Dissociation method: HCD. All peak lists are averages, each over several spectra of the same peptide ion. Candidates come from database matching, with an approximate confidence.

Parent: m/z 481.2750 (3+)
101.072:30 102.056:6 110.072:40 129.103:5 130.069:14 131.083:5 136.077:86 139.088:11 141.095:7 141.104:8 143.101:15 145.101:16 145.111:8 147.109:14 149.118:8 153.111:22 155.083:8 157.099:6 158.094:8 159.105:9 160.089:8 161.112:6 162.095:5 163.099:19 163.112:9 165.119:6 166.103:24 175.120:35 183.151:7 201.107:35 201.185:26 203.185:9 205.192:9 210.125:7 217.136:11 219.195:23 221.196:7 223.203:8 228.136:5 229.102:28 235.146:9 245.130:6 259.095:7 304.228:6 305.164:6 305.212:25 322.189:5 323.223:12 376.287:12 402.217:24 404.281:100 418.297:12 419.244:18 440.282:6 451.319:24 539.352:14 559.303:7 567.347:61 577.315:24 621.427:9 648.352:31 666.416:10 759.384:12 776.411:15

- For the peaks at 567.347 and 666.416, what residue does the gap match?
  The residue matching the gap of 99.069 is valine (V), residue mass 99.068.

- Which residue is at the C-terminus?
  R, arginine.

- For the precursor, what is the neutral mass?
  Subtract 1.00728 from the m/z and multiply the result by 3: 1440.803 Da.

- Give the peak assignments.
  101.072 immonium Q; 136.077 immonium Y; 158.094 y1-NH3; 175.120 y1; 210.125 y3++; 217.136 int PF-CO; 228.136 int VQ; 245.130 int PF; 305.164 y2-NH3; 305.212 whole tag; 322.189 y2; 376.287 a1; 402.217 y3-NH3; 404.281 b1; 419.244 y3; 539.352 a2; 559.303 y5-H2O; 567.347 b2; 577.315 y5; 648.352 y6; 666.416 b3; 759.384 y7-NH3; 776.411 y7

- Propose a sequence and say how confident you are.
  [iTRAQ8plex]-VYVQAGTPFR (confidence 0.99)

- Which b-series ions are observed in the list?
  b1, b2 and b3.

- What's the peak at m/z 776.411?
  The peak at m/z 776.411 is y7: the last 7 residues (QAGTPFR), charge 1+.

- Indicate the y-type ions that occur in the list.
  y1, y2, y3, y5, y6 and y7.

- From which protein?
  Multidrug resistance protein MdtF (mdtF, P37637), residues 769 to 778.